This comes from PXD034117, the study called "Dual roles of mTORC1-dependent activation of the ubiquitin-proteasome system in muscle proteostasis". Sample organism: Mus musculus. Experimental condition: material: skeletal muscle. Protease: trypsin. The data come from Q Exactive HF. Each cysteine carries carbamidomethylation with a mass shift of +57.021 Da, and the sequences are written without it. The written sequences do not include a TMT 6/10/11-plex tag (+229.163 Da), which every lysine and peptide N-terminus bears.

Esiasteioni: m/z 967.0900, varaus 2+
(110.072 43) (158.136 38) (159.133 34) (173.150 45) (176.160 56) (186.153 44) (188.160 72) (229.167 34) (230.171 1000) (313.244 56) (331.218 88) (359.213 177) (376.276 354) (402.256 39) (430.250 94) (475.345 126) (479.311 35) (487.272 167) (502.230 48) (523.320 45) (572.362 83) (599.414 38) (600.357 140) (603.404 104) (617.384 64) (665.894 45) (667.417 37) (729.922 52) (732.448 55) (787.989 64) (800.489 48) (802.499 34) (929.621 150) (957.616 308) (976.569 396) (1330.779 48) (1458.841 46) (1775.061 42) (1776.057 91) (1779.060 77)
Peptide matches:
1) EAGLKPFEQVK: very strong, 99%
Mass error: +0.1 ppm
Matched intensity: 82%
Backbone bonds with an ion: 9 of 10
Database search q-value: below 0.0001
Taxon: Mus musculus
Measured neutral mass: 1932.165 Da
Order taken from the database: P6-F7
Fragment annotation: tag ion = 230.171 | a1 = 331.218 | b1 = 359.213 | y1 = 376.276 | a2 = 402.256 | b2 = 430.250 | y2 = 475.345 | b5^2 = 479.311 | b3 = 487.272 | internal PFEQ = 502.230 | a4 = 572.362 | internal AGLK = 599.414 | b4 = 600.357 | y3 = 603.404 | b8^2 = 665.894 | y7^2 = 667.417 | b9^2 = 729.922 | y4 = 732.448 | y10^2 = 787.989 | a5 = 929.621 | b5 = 957.616 | y6 = 976.569 | b8 = 1330.779 | b9 = 1458.841